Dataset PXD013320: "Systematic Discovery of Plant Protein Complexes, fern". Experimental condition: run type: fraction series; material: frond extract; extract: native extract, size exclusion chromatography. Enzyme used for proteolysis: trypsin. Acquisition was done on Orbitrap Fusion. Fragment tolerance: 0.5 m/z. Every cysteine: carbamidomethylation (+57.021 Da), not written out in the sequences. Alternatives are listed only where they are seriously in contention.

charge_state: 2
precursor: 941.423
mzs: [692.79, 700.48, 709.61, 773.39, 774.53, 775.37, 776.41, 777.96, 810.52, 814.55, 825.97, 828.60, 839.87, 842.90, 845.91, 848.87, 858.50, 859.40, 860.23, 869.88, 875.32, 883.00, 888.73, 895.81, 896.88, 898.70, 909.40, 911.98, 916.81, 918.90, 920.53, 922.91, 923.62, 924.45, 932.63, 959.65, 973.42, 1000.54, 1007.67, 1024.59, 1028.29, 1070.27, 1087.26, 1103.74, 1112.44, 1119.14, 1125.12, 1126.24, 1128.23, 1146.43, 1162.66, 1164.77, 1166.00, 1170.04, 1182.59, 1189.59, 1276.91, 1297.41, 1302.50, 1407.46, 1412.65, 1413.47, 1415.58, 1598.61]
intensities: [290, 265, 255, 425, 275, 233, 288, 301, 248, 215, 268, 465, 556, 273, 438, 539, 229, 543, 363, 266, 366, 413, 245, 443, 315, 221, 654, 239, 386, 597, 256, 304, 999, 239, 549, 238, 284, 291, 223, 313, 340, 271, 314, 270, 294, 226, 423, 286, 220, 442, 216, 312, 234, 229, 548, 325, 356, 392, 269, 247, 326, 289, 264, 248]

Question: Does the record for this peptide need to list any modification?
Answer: The answer is no.

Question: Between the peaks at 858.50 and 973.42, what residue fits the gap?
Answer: Taking the difference yields 114.92, in agreement with aspartate (D), residue mass 115.03.

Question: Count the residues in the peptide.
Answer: 16 residues in total.

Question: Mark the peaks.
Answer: 909.40 is y8; 1024.59 is y9; 1182.59 is y11; 1297.41 is y12; 1412.65 is y13; 1598.61 is y14; 858.50 is b7; 973.42 is b8; 932.63 is p-H2O++; 1413.47 is y13 13C

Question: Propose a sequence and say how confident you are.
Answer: WPWDDGTDSLTTAFNR, 0.99

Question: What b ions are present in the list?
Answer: b7 and b8.

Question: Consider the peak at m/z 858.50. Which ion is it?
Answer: The annotation at m/z 858.50 is b7, which stands for the first 7 residues (WPWDDGT), charge 1+.